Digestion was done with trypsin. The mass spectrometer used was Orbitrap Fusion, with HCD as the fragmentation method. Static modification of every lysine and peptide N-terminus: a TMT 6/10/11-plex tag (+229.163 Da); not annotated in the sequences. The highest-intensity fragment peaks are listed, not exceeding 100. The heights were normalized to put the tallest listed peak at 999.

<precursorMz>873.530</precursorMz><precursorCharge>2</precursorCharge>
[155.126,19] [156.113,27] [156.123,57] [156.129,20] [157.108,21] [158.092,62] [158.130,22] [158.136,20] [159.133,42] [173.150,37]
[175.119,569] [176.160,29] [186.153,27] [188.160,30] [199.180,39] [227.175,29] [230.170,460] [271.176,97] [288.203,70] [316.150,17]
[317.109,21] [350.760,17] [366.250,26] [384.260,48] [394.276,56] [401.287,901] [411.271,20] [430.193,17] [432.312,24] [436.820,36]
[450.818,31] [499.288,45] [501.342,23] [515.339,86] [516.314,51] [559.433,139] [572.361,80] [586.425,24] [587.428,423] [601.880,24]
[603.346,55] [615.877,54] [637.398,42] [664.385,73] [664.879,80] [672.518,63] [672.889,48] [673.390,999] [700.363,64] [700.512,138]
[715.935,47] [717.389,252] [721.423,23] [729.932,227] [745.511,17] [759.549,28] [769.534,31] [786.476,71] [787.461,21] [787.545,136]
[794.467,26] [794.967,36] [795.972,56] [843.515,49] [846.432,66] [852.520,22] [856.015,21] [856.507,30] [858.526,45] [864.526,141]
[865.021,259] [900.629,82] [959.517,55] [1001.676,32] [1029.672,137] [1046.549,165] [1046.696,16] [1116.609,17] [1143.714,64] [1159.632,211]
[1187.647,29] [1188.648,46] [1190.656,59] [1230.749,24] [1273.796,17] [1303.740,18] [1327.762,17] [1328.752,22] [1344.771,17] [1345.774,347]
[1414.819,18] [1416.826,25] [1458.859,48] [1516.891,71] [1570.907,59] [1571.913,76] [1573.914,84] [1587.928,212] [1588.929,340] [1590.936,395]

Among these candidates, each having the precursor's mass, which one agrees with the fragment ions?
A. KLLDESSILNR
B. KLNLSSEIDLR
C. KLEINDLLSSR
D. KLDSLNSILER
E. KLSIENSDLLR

E, that is, KLSIENSDLLR.

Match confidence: very strong
Marked peaks: 673.390: b8^2, 401.287: y3, 175.119: y1, 230.170: tag ion, 587.428: b1, 1345.774: b8, 865.021: precursor-NH3^2, 717.389: y6, 729.932: b9^2, 1159.632: y10, 1046.549: y9, 864.526: precursor-H2O^2, 559.433: a1, 700.512: b2, 1029.672: b5, 787.545: b3, 271.176: y2-NH3, 515.339: b5^2, 900.629: b4, 572.361: b6^2, 664.879: b8-NH3^2, 664.385: b8-H2O^2, 786.476: b10^2, 288.203: y2, 846.432: y7, 700.363: y6-NH3, 1143.714: b6, 672.518: a2, 158.092: y1-NH3, 959.517: y8, 603.346: y5, 615.877: b7^2, 516.314: y4, 1458.859: b9, 384.260: y3-NH3, 499.288: y4-NH3, 199.180: int LL-CO, 1001.676: a5, 769.534: b3-H2O, 227.175: int LL, 759.549: a3, 1230.749: b7, 721.423: b9-NH3^2, 1328.752: b8-NH3, 317.109: int NSD, 157.108: y1-H2O, 1327.762: b8-H2O, 316.150: int SDL, 430.193: int NSDL